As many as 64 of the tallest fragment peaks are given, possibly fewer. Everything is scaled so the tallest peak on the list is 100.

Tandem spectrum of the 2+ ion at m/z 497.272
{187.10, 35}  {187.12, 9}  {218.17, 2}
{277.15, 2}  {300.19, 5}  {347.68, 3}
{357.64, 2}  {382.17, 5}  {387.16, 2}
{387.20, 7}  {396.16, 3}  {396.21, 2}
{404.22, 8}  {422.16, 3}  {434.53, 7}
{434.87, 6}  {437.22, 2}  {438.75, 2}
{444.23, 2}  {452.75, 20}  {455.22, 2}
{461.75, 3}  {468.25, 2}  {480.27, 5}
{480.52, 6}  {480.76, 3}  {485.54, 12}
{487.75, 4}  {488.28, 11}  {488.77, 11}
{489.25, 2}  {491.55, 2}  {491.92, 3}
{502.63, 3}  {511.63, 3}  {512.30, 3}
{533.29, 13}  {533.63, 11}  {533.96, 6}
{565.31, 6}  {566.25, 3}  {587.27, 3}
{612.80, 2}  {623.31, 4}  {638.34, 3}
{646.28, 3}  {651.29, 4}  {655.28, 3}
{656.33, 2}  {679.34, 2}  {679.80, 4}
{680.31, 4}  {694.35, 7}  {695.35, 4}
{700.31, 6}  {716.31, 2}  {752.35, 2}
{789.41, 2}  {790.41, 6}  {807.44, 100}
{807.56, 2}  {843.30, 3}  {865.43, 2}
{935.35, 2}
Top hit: KLEGHELPA
Conf.: secure
Theoretical neutral mass: 992.5291 Da
Intensity explained: 43%
Bonds covered: 7 of 8
Protein: EH domain-containing protein 1 (EHD1, Q9H4M9)
Organism: Homo sapiens
Observed mass: 992.529 Da
Order not shown by the fragments: G4-H5
Fragment assignments: 300.19 y3 | 623.31 y6 | 752.35 y7 | 865.43 y8 | 565.31 b5 | 694.35 b6 | 347.68 b6++ | 807.44 b7 | 404.22 b7++ | 452.75 b8++ | 789.41 b7-H2O | 790.41 b7-NH3 | 488.77 parent-NH3++ | 437.22 internal LEGH

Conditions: The sample was sourced from Homo sapiens. Experimental condition: material: peripheral blood mononuclear cells; clinical group: acute myeloid leukemia; extract: HLA-bound peptides (immunoprecipitation). Take into account that no protease digestion was applied to these peptides. Fragmented by CID.